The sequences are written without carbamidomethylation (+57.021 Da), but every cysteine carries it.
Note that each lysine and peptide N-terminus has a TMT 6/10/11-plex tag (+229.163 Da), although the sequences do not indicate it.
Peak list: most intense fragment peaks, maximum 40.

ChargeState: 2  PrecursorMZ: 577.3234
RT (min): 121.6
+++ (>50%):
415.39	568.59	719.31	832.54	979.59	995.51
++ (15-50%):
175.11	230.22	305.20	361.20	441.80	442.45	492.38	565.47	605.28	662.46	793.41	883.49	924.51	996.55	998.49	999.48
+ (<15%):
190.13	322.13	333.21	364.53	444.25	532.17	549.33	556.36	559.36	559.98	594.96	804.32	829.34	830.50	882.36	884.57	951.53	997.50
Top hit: MMLNLFR [99%]
PTMs: only the fixed ones
Theoretical neutral mass: 1152.6350 Da
Precursor error: -2.4 ppm
Explained intensity: 53%
Neutral mass: 1152.632 Da
Peak identities: y1 = 175.11, y2-NH3 = 305.20, y2 = 322.13, a1 = 333.21, b1 = 361.20, b2 = 492.38, y4-NH3 = 532.17, y4 = 549.33, parent-H2O++ = 568.59, b3 = 605.28, y5 = 662.46, b4 = 719.31, y6 = 793.41, b5 = 832.54, a6 = 951.53, b6 = 979.59

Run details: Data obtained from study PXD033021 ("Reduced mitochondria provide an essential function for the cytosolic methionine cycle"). Taxon: Paratrimastix pyriformis. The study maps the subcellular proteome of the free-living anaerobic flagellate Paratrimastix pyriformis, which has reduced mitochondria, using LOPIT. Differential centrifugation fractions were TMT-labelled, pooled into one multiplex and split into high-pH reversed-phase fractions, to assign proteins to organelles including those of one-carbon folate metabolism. Differential centrifugation fractions (9 pellets plus cytosol); SP3 trypsin digestion; TMT10plex labelling; pooled and high-pH reversed-phase fractionated into 8 fractions; nanoLC on 50 cm EASY-Spray column, Orbitrap Fusion SPS-MS3. The sample: material: cells; tmt channels: differential centrifugation subcellular fractions (LOPIT). The protease here was trypsin. The mass spectrometer used was Orbitrap Fusion, with CID as the fragmentation method. Fragments were measured at unit resolution, so match them within 0.5 m/z.